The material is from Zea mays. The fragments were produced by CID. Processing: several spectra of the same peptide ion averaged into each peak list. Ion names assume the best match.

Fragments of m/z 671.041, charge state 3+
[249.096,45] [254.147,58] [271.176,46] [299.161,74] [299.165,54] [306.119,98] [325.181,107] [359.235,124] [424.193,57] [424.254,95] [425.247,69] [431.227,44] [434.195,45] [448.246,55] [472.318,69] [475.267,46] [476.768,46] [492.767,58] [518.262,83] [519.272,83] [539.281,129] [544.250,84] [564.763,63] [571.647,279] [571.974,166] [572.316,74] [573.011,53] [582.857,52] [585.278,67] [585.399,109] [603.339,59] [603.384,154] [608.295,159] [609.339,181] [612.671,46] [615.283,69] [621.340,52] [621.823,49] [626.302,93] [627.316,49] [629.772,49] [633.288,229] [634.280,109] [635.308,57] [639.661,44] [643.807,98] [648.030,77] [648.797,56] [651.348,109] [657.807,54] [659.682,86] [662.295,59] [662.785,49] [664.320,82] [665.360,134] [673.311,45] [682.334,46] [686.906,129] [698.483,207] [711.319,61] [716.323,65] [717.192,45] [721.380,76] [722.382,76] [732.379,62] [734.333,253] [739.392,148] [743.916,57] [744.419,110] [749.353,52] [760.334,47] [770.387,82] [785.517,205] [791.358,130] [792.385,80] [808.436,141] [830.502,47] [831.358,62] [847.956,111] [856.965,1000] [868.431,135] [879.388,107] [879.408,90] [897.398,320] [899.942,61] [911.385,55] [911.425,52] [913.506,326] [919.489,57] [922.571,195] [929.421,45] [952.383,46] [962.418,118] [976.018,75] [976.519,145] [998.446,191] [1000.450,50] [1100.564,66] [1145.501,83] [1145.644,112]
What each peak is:
359.235	y(3)
472.318	y(4)
585.399	y(5)
698.483	y(6)
785.517	y(7)
922.571	y(8)
743.916	y(13)++
808.436	y(14)++
856.965	y(15)++
571.647	y(15)+++
913.506	y(16)++
609.339	y(16)+++
299.165	b(3)
770.387	b(14)++
847.956	y(15)-H2O++
831.358	b(8)-NH3
648.797	b(12)-NH3++
271.176	a(3)
665.360	p-NH3+++
325.181	internal NLP
571.974	y(15)+++ isotope
572.316	y(15)+++ 2nd isotope
Top hit: ANLPEDHALQHSLLLALR (99%)
Modifications: none
Share of listed intensity explained: 37%